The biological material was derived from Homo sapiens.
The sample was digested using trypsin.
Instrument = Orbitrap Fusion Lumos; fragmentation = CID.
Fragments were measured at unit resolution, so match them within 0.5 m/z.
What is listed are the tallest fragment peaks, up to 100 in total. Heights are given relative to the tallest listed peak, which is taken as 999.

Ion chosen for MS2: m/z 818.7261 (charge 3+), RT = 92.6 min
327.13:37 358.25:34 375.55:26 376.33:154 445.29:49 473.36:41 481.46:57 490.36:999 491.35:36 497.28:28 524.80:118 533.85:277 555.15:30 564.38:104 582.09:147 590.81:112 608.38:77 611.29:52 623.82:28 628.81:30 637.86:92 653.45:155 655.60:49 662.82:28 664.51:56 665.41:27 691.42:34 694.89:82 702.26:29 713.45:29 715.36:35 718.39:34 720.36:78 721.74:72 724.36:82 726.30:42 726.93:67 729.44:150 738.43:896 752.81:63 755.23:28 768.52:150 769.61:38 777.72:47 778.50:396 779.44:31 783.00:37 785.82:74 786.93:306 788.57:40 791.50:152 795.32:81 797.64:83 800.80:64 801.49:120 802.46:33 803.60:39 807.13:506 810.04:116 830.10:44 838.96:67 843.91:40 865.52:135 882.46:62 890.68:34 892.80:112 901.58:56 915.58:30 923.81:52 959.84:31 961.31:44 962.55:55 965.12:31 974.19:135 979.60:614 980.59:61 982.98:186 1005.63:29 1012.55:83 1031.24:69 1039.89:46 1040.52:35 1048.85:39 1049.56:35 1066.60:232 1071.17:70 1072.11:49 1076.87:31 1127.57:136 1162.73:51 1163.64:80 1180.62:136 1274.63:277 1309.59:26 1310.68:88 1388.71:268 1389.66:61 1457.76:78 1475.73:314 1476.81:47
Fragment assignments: 376.33 (y1), 490.36 (y2), 653.45 (y3), 768.52 (y4), 882.46 (y5), 979.60 (y6), 1066.60 (y7), 533.85 (y7(2+)), 1180.62 (y8), 590.81 (y8(2+)), 664.51 (y9(2+)), 795.32 (y11(2+)), 838.96 (y12(2+)), 1005.63 (y15(2+)), 358.25 (b1), 445.29 (b2), 608.38 (b3), 778.50 (b5), 865.52 (b6), 1012.55 (b7), 1127.57 (b8), 564.38 (b8(2+)), 1274.63 (b9), 637.86 (b9(2+)), 1388.71 (b10), 694.89 (b10(2+)), 1475.73 (b11), 738.43 (b11(2+)), 786.93 (b12(2+)), 843.91 (b13(2+)), 901.58 (b14(2+)), 982.98 (b15(2+)), 473.36 (y2-NH3), 962.55 (y6-NH3), 1163.64 (y8-NH3), 582.09 (y8-H2O(2+)), 1310.68 (y9-NH3), 1457.76 (b11-H2O), 729.44 (b11-H2O(2+)), 974.19 (b15-H2O(2+)), 491.35 (y2 13C), 769.61 (y4 13C), 779.44 (b5 13C), 980.59 (y6 13C), 1389.66 (b10 13C), 1476.81 (b11 13C)
Interpretation: (+229.16)-QSYGLSM(+15.99)DFNSPNDYNK(+229.16) (99%)
Modified residues: a TMT 6/10/11-plex tag on the N-terminus, oxidation on M7 and a TMT 6/10/11-plex tag on K17 | Monoisotopic mass: 2453.1575 Da | Precursor mass error: -0.4 ppm | Backbone bonds with an ion: 15 of 16 | Protein match: AT-rich interactive domain-containing protein 2 (ARID2, Q68CP9) | Position in protein: 144-160 | Taxon: Homo sapiens